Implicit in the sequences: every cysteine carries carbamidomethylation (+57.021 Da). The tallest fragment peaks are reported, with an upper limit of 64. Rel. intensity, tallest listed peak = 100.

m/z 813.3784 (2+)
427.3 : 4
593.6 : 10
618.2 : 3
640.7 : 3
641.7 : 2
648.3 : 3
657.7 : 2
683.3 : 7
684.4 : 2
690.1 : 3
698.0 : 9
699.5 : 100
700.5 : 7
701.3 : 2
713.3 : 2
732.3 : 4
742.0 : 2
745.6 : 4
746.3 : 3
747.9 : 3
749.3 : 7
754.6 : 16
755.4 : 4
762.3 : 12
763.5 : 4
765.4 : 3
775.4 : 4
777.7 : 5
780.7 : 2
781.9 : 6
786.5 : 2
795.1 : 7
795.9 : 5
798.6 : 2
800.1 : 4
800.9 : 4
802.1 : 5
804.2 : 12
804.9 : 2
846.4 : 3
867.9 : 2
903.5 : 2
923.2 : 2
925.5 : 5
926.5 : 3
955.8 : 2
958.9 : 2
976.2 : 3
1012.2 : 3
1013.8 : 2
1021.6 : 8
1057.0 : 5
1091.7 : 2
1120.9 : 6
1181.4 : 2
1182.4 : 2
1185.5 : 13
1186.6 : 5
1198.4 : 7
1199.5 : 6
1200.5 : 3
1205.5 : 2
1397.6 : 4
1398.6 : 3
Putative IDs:
- EVPDPYYGGPAGFEK (prob. 90%)
Molecular formula: C76H104N16O24
Precursor error: +0.8 ppm
Share of listed intensity explained: 48%
Bond coverage: 5 of 14
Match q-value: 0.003
Protein match: acid phosphatase (KP509_19G030300, A0A8T2SJ72)
Protein positions: 204-218
Species: Ceratopteris richardii
Peak annotations:
427.3 : 4 n/a
593.6 : 10 y_11(2+)
618.2 : 3 n/a
640.7 : 3 n/a
641.7 : 2 n/a
648.3 : 3 y_6
657.7 : 2 n/a
683.3 : 7 b_6-18
684.4 : 2 b_6-18 13C
690.1 : 3 n/a
698.0 : 9 n/a
699.5 : 100 y_13(2+)
700.5 : 7 n/a
701.3 : 2 n/a
713.3 : 2 n/a
732.3 : 4 n/a
742.0 : 2 n/a
745.6 : 4 n/a
746.3 : 3 n/a
747.9 : 3 n/a
749.3 : 7 n/a
754.6 : 16 n/a
755.4 : 4 n/a
762.3 : 12 y_8
763.5 : 4 n/a
765.4 : 3 n/a
775.4 : 4 n/a
777.7 : 5 n/a
780.7 : 2 n/a
781.9 : 6 n/a
786.5 : 2 n/a
795.1 : 7 n/a
795.9 : 5 n/a
798.6 : 2 n/a
800.1 : 4 n/a
800.9 : 4 n/a
802.1 : 5 n/a
804.2 : 12 precursor-18(2+)
804.9 : 2 n/a
846.4 : 3 b_7-18
867.9 : 2 n/a
903.5 : 2 n/a
923.2 : 2 n/a
925.5 : 5 y_9
926.5 : 3 y_9 13C
955.8 : 2 n/a
958.9 : 2 n/a
976.2 : 3 n/a
1012.2 : 3 n/a
1013.8 : 2 n/a
1021.6 : 8 n/a
1057.0 : 5 n/a
1091.7 : 2 n/a
1120.9 : 6 n/a
1181.4 : 2 n/a
1182.4 : 2 n/a
1185.5 : 13 y_11
1186.6 : 5 y_11 13C
1198.4 : 7 n/a
1199.5 : 6 n/a
1200.5 : 3 n/a
1205.5 : 2 n/a
1397.6 : 4 y_13
1398.6 : 3 y_13 13C

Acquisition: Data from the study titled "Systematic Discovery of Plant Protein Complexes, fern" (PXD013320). The sample originates from Ceratopteris richardii. Experimental condition: run type: fraction series; material: frond extract; extract: native extract, size exclusion chromatography. Peptides were generated by digestion with trypsin. The peptides were measured on Orbitrap Fusion. Fragment m/z values are accurate only to about 0.5.